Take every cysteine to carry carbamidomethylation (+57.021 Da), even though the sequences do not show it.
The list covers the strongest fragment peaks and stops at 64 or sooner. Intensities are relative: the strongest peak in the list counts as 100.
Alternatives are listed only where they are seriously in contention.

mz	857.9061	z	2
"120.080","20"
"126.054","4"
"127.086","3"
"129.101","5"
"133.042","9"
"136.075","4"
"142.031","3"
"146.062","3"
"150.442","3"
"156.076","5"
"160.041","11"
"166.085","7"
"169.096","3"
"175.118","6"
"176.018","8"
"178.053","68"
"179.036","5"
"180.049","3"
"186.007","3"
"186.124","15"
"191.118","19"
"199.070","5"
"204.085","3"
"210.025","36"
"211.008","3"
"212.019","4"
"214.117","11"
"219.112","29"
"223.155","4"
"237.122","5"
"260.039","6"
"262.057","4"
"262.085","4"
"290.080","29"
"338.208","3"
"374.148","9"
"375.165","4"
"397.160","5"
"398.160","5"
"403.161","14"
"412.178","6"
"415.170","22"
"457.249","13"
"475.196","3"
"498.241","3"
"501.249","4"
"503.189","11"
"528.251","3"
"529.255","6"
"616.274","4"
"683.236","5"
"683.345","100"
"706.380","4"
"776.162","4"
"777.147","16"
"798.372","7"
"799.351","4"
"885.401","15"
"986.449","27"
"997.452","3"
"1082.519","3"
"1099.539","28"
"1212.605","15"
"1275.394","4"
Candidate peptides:
#1 NVCEILTSDPEGGPAR - 0.99
PTMs: only the fixed ones
Elemental formula: C70H115N21O27S
Calculated mass: 1713.7992 Da
Precursor mass error: -0.9 ppm
Organism: Mus musculus
Order not fixed by the main ion series: N1-V2, P10-E11, G12-A15
Fragment ions: y1 +R at 175.12; y5 at 457.25; y7 +PE at 683.35; y8 +D at 798.37; y9 +S at 885.40; y10 +T at 986.45; y11 +L at 1099.54; y12 +I at 1212.61; b2 +NV at 214.12; b3 +C at 374.15; b4 +E at 503.19; b5 +I at 616.27; a2 at 186.12; a4 at 475.20; internal-CEI at 403.16; immonium C(cam) at 133.04

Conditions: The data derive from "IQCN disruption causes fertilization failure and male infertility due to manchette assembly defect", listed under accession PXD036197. The analysed material came from Mus musculus. Sample details: strain: C57BL/6J; material: testis; time: 8 weeks of age; extract: calmodulin immunoprecipitation eluate. Enzyme used for proteolysis: trypsin. The peptides were measured on Q Exactive HF. Fragment peaks have been charge-reduced to 1+ wherever their charge could be determined.